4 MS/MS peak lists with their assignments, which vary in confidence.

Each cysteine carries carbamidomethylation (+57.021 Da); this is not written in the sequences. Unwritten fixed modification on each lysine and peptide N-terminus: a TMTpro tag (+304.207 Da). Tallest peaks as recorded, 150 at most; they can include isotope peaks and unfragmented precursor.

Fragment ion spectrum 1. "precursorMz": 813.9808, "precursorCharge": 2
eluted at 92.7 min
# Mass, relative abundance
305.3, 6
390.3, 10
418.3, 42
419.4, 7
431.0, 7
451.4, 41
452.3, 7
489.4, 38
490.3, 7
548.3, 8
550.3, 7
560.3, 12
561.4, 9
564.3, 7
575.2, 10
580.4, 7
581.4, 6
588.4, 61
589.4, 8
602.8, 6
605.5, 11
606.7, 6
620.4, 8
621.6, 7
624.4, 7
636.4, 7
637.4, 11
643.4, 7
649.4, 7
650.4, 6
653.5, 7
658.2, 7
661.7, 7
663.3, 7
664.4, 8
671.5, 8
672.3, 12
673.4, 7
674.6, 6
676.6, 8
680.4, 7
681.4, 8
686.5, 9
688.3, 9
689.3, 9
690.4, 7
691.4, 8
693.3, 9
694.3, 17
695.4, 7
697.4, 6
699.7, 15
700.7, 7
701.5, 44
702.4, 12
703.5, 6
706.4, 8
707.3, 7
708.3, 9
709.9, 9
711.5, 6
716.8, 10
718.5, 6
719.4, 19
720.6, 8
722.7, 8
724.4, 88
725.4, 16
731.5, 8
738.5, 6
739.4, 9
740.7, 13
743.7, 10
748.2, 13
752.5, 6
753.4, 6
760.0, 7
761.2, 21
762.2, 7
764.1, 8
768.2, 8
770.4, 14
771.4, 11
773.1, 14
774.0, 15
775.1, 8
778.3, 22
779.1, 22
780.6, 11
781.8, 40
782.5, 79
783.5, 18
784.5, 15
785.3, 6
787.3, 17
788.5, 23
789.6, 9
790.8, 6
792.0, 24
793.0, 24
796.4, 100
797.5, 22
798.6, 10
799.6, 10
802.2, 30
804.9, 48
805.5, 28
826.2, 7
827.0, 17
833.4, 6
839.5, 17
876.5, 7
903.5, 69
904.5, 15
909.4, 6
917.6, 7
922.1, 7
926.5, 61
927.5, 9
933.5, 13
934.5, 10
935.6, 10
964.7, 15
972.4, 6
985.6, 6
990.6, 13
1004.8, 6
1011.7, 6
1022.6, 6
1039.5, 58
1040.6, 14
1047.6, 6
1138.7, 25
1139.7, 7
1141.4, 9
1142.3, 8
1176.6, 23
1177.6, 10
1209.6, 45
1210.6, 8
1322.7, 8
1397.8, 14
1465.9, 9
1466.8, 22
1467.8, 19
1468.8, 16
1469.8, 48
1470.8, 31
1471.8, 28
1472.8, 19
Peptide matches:
- LAVISDSGEK, 99%
Matched intensity: 38%
Peak labels: 451.4 is y1 +K, 580.4 is y2 +E, 637.4 is y3 +G, 724.4 is y4 +S, 839.5 is y5 +D, 926.5 is y6 +S, 1039.5 is y7 +I, 1138.7 is y8 +V, 1209.6 is y9 +A, 605.5 is y9²⁺, 418.3 is b1 +L, 489.4 is b2 +A, 588.4 is b3 +V, 701.5 is b4 +I, 788.5 is b5 +S, 903.5 is b6 +D, 990.6 is b7 +S, 1047.6 is b8 +G, 1176.6 is b9 +E, 620.4 is y3-NH3, 706.4 is y4-H2O, 1022.6 is y7-NH3, 390.3 is a1, 804.9 is prec-H2O²⁺, 419.4 is b1 13C, 452.3 is y1 13C, 490.3 is b2 13C, 589.4 is b3 13C, 702.4 is b4 13C, 725.4 is y4 13C, 789.6 is b5 13C, 904.5 is b6 13C, 927.5 is y6 13C, 1040.6 is y7 13C, 1139.7 is y8 13C, 1177.6 is b9 13C, 1210.6 is y9 13C

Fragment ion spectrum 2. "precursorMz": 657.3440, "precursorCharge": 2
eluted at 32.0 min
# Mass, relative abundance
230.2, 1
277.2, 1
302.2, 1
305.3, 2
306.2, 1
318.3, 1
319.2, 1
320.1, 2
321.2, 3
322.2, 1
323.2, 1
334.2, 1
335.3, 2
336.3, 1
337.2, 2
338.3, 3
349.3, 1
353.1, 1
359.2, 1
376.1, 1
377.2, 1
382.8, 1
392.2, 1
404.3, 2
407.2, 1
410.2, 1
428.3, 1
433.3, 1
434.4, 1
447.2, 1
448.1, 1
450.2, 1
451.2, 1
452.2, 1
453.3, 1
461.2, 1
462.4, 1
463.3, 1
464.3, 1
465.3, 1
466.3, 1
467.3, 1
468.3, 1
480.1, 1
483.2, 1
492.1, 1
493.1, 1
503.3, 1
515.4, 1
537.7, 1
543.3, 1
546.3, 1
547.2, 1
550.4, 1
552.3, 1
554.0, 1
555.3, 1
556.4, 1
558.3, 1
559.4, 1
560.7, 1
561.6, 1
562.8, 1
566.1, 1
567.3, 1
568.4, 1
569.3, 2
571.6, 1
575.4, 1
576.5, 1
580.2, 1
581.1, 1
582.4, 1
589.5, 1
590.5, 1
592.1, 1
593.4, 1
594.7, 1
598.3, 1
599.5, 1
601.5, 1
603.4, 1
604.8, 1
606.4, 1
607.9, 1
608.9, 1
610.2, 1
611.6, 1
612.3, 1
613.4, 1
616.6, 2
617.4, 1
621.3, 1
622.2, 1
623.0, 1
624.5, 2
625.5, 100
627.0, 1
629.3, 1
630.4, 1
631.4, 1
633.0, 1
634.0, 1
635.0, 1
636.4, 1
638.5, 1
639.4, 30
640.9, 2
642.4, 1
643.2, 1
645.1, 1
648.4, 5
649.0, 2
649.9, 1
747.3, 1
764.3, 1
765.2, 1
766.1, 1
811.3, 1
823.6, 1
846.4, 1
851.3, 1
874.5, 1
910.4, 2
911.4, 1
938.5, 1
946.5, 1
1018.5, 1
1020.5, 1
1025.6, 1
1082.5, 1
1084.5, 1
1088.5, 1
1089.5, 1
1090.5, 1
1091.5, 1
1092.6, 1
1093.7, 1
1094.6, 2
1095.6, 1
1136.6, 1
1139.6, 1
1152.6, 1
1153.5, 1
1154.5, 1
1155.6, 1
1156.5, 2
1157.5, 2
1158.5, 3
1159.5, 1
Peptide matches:
- VVNM(ox)SSSGGR, 60%
Peak labels: 648.4 is prec-H2O²⁺

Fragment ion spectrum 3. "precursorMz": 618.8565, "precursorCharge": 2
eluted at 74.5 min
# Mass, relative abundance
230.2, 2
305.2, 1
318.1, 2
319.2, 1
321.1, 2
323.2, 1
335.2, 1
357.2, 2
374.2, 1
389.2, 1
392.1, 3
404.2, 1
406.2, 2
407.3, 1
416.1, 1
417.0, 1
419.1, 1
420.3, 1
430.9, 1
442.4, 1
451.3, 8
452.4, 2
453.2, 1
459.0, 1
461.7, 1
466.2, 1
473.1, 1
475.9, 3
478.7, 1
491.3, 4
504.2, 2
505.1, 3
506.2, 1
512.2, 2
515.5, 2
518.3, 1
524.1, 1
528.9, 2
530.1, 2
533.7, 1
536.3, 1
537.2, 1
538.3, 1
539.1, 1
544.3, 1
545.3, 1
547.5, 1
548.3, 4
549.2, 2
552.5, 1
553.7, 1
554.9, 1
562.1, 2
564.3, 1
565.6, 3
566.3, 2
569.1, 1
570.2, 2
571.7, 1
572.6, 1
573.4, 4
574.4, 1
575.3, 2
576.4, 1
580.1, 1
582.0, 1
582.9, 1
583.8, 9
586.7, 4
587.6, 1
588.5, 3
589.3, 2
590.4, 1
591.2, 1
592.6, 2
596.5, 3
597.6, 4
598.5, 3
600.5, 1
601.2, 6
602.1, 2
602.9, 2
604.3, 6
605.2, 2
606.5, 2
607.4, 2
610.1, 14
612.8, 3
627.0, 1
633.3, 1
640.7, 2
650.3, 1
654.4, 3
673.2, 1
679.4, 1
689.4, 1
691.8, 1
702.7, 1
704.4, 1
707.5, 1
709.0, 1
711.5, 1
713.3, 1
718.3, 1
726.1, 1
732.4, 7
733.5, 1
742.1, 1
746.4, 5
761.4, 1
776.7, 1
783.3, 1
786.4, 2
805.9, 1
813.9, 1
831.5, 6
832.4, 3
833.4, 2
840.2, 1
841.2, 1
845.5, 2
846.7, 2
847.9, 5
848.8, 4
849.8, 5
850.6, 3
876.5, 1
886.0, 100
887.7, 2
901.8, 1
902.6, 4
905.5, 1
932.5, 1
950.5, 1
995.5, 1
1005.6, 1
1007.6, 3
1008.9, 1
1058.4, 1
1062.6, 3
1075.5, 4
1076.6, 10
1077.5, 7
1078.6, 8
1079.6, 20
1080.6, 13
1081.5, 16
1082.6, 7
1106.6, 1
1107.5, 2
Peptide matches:
- SVLQVACR, 90%
Matched intensity: 11%
Peak labels: 746.4 is y6, 845.5 is y7 +V, 392.1 is b1 +S, 491.3 is b2 +V, 732.4 is b4 +LQ, 831.5 is b5 +V, 902.6 is b6 +A, 1062.6 is b7 +C, 610.1 is prec-H2O²⁺, 733.5 is b4 13C, 832.4 is b5 13C

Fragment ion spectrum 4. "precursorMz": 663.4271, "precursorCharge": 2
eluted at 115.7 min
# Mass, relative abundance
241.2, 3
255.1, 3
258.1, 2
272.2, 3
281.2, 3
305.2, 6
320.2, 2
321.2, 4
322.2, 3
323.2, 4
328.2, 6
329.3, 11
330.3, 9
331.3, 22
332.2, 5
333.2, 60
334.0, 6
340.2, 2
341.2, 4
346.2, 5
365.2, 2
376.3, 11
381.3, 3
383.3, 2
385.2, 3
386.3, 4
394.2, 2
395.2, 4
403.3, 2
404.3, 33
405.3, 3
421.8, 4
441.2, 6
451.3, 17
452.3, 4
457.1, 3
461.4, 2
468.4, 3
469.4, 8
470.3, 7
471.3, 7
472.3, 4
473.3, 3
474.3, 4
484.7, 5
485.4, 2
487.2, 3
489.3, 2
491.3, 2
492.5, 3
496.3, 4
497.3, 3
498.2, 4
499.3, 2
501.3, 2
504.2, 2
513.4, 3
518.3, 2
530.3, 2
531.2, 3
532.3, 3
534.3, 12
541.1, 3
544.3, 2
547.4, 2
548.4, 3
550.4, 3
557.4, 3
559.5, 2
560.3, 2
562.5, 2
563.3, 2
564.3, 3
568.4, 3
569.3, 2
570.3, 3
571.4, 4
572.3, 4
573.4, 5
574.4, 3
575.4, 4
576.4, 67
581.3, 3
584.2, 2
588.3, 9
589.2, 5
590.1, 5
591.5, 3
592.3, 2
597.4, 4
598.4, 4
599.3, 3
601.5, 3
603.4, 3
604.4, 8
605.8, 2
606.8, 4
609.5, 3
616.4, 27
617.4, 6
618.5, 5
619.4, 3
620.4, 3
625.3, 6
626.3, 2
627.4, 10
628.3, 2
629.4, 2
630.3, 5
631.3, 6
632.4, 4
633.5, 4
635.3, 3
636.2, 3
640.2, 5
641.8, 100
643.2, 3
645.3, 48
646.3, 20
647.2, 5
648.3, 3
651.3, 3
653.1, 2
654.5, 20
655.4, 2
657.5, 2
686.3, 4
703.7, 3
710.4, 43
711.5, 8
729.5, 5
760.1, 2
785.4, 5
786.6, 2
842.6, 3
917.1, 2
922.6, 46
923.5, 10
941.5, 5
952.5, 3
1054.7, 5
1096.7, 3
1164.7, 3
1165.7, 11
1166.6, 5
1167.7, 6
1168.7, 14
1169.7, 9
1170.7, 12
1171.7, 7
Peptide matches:
- VPDLIVIPR, 99%
Matched intensity: 21%
Peak labels: 272.2 is y2 +PR, 385.2 is y3 +I, 597.4 is y5 +IV, 710.4 is y6 +L, 922.6 is y8 +PD, 404.3 is b1 +V, 501.3 is b2 +P, 616.4 is b3 +D, 729.5 is b4 +L, 842.6 is b5 +I, 941.5 is b6 +V, 1054.7 is b7 +I, 376.3 is a1, 588.3 is a3, 654.5 is prec-H2O²⁺, 405.3 is b1 13C, 617.4 is b3 13C

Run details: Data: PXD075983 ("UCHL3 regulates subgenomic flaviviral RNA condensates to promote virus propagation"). The biological source of the sample is Homo sapiens. Cleaved with trypsin. The instrument was Q Exactive HF, and the fragmentation method was CID. Fragment tolerance: 0.5 m/z.